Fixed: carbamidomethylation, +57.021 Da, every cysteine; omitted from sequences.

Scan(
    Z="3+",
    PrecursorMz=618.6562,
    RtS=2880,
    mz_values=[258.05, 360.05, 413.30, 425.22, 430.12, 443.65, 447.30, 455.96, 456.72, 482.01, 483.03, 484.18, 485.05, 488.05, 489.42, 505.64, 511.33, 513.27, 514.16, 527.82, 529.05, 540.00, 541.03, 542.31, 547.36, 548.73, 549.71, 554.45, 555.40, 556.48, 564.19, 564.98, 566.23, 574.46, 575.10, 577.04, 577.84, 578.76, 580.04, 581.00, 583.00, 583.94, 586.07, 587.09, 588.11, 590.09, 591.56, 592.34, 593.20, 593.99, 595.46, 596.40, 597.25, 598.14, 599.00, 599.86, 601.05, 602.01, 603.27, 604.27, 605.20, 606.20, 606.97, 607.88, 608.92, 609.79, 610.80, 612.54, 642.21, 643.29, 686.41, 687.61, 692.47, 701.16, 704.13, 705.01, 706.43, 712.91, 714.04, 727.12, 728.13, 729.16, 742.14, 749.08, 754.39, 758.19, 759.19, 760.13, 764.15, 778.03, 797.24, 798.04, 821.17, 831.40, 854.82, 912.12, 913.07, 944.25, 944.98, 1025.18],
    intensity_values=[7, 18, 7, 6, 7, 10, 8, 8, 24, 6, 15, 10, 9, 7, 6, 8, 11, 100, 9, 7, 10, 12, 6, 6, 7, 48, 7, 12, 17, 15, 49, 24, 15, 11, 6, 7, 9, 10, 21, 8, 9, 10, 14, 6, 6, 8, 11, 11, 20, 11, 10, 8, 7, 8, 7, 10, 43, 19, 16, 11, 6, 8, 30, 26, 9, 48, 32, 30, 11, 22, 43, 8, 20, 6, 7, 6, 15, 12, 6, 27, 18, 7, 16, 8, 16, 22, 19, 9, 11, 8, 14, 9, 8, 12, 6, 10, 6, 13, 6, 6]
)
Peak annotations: 430.12 -> y4, 529.05 -> y5, 586.07 -> y6, 701.16 -> y7, 758.19 -> y8, 443.65 -> y9^2, 564.19 -> y12^2, 686.41 -> y14^2, 764.15 -> y15^2, 821.17 -> y16^2, 483.03 -> b4, 580.04 -> b5, 727.12 -> b6, 548.73 -> b10^2, 577.04 -> b11^2, 712.91 -> b14^2, 612.54 -> precursor-18^3, 581.00 -> b5 13C, 587.09 -> y6 13C
Sequence: DPNRPFPSGQGDGVGLLK (confident, 99%)
Elemental formula: C81H128N24O26
Monoisotopic mass: 1852.9432 Da
Precursor error: +1.9 ppm
Intensity explained: 25%
Bonds covered: 11 of 17
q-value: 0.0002
Precursor neutral mass: 1852.947 Da

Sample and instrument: Digestion was done with trypsin. Fragmented using CID. Expect fragment mass errors of up to 0.5 m/z.